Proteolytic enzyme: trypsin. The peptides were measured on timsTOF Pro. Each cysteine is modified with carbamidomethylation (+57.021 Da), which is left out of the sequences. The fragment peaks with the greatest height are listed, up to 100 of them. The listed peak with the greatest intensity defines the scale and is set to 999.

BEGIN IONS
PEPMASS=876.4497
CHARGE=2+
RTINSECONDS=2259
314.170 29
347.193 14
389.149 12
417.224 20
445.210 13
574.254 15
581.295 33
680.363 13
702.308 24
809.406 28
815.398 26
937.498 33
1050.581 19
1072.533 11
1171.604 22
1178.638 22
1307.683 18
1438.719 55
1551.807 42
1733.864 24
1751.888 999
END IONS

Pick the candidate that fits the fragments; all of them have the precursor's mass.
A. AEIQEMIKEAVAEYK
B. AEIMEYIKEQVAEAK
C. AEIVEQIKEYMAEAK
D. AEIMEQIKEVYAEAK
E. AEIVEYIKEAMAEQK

D (AEIMEQIKEVYAEAK). For the b and y ions, the match counts are 10 for A, 8 for B, 4 for C, 17 for D and 3 for E.

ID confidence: confident, 99%
Assignments: b3 = 314.170; y3 = 347.193; int MEQ = 389.149; b4 = 445.210; b5 = 574.254; y5 = 581.295; y6 = 680.363; b6 = 702.308; y7 = 809.406; b7 = 815.398; y8 = 937.498; y9 = 1050.581; b9 = 1072.533; b10 = 1171.604; y10 = 1178.638; y11 = 1307.683; y12 = 1438.719; y13 = 1551.807; parent = 1751.888